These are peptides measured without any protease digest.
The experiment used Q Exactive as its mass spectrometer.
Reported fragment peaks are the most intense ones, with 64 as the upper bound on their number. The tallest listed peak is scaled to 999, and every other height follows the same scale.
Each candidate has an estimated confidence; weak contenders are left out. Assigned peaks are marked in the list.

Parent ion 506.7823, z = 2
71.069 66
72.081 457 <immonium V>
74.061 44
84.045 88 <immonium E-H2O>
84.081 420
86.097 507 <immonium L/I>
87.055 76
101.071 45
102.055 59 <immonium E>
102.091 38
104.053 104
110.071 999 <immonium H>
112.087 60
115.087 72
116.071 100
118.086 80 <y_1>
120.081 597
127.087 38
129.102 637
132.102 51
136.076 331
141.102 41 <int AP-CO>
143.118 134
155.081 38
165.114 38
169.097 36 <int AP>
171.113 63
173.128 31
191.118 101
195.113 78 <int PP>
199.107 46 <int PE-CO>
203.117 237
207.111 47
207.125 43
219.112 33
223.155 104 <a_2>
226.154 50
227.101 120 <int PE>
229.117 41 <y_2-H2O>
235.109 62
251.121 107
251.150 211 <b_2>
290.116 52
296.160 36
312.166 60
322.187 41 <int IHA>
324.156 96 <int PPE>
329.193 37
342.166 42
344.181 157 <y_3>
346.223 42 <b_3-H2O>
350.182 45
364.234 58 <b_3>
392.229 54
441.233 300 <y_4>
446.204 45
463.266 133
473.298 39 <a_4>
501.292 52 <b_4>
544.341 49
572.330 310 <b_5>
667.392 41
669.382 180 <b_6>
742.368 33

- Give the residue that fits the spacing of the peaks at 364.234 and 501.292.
  Gap: 137.058 | Match: histidine (H) | Residue mass: 137.059

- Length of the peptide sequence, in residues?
  Peptide length = 9 residues.

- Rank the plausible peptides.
  HLIHAPPEV
Certainty: 0.99

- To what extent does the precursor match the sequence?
  The m/z calculates to 506.7824, so the error is -0.1 ppm.

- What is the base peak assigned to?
  The m/z 110.071 peak is immonium H, meaning the immonium ion of histidine.